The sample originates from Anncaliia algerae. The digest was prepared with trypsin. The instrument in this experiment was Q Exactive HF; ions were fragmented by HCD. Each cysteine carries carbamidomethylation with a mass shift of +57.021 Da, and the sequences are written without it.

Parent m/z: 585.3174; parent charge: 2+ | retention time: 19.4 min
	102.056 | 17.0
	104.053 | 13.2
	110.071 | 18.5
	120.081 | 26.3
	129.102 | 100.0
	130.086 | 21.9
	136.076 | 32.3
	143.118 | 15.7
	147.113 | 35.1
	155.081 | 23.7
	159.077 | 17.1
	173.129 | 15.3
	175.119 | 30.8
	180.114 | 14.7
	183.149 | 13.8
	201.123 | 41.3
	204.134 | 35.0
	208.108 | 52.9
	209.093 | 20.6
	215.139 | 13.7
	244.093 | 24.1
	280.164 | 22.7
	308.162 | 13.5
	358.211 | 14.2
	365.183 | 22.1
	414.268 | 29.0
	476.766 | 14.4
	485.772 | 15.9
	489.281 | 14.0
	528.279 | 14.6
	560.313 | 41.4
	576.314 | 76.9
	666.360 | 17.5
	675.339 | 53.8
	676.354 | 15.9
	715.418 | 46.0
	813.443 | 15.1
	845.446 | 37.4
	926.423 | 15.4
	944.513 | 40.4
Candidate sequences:
* QPVGIDASNLR, firm, 99%
Calculated mass: 1168.6200 Da
Precursor mass error: +0.2 ppm
Intensity explained: 37%
Bond coverage: 6 of 10
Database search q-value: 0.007
Taxon: Anncaliia algerae
Residues the ladder does not order: Q1-P2, G4-I5, S8-L10
Ion assignments:
* 175.119 = y(1)
* 208.108 = b(2)-H2O
* 209.093 = b(2)-NH3
* 308.162 = b(3)-NH3
* 365.183 = b(4)-NH3
* 489.281 = y(4)
* 560.313 = y(5)
* 576.314 = precursor-H2O++
* 675.339 = y(6)
* 845.446 = y(8)
* 944.513 = y(9)